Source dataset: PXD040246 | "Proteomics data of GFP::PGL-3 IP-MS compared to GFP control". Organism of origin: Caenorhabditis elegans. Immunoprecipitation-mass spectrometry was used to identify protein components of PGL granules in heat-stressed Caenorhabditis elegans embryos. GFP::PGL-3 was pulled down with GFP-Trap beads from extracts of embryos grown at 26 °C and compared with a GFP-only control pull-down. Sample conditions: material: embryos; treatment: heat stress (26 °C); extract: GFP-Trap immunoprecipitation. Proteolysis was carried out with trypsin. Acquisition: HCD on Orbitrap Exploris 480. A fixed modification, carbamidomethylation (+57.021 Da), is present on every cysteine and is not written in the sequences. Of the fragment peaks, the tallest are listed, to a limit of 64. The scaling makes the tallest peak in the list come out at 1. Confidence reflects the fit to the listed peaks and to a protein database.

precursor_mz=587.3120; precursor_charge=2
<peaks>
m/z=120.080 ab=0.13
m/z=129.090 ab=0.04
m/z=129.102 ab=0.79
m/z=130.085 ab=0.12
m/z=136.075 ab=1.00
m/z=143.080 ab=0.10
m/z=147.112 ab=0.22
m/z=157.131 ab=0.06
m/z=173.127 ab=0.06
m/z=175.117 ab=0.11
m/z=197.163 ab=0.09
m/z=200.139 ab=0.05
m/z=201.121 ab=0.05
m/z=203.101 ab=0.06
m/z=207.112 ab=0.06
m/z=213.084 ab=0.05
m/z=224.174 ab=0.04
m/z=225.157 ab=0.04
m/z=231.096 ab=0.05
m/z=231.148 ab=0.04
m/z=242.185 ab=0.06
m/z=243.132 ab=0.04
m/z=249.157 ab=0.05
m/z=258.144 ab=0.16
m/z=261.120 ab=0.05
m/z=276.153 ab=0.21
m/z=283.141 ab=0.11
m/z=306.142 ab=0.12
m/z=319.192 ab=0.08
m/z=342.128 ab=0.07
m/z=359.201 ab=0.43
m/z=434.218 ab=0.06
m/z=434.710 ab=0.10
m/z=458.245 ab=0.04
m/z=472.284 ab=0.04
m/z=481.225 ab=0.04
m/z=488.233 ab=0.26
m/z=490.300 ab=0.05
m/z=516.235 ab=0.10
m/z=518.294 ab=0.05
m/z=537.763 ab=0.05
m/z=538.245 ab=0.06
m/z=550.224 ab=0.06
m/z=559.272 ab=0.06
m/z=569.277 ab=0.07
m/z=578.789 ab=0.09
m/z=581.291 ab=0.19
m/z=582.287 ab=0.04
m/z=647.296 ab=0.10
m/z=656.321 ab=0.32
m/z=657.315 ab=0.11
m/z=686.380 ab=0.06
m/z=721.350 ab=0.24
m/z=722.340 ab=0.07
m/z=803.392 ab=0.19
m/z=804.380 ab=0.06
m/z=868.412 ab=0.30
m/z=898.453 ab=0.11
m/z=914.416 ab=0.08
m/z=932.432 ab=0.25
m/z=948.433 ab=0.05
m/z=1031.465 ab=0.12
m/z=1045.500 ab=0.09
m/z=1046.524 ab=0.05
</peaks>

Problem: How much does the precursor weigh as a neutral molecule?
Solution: Subtract 1.00728 from the m/z and multiply the result by 2: 1172.609 Da.

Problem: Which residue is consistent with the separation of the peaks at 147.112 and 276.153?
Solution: The gap comes to 129.041. The residue that fits is glutamate (E), residue mass 129.043.

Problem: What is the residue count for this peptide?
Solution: Length: 10 residues.

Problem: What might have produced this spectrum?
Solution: KIEFPAPDEK - confident, 99%

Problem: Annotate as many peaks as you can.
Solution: 129.102: y(1)-H2O+, 656.321: y(6)+, 488.233: y(4)+, 932.432: y(8)+, 147.112: y(1)+, 276.153: y(2)+, 803.392: y(7)+, 258.144: y(2)-H2O+, 120.080: F immonium, 130.085: y(1)-NH3+, 898.453: b(8)+, 1045.500: y(9)+, 578.789: parent-NH3++, 914.416: y(8)-H2O+, 342.128: internal-PDE, 559.272: y(5)+, 686.380: b(6)+, 242.185: b(2)+, 490.300: a(4)+, 518.294: b(4)+, 224.174: b(2)-H2O+, 225.157: b(2)-NH3+

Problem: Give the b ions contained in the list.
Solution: b2, b4, b6 and b8.

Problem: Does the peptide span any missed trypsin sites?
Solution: 1 (after K1).